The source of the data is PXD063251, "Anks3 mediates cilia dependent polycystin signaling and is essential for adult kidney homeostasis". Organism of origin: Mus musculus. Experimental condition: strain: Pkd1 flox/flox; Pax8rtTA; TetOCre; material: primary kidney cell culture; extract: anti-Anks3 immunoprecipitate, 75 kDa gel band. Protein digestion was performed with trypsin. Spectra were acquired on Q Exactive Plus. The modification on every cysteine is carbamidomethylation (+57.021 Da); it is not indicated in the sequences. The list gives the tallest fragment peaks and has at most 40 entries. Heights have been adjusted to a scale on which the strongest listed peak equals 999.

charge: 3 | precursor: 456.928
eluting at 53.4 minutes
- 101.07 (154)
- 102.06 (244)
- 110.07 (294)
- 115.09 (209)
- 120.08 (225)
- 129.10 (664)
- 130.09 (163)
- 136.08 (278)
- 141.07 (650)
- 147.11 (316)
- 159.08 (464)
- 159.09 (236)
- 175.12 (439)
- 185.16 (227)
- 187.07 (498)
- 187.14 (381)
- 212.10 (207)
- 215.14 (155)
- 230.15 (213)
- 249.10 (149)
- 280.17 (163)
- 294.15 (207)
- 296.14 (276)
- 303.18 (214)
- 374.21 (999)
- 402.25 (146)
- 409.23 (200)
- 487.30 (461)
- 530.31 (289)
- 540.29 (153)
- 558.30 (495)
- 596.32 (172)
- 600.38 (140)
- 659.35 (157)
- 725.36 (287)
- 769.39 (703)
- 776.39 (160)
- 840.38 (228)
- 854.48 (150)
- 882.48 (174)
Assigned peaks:
Q immonium: 101.07
b2-NH3++: 120.08
y1+: 175.12
y3+: 303.18
y4+: 374.21
y5+: 487.30
b5-H2O+: 540.29
b5+: 558.30
y6+: 600.38
b7+: 769.39
a8+: 854.48
b8+: 882.48
Assignment: RVQSSPNLLAAGR
Confidence: secure, 99%
PTMs: none; Matched intensity: 36%; Bond coverage: 6 of 12; Source protein: Sorbin and SH3 domain-containing protein 2 (Sorbs2, Q3UTJ2); Protein positions: 24-36; Organism: Mus musculus; Neutral mass: 1367.762 Da; Order not shown by the fragments: R1-S5, P6-N7, A11-G12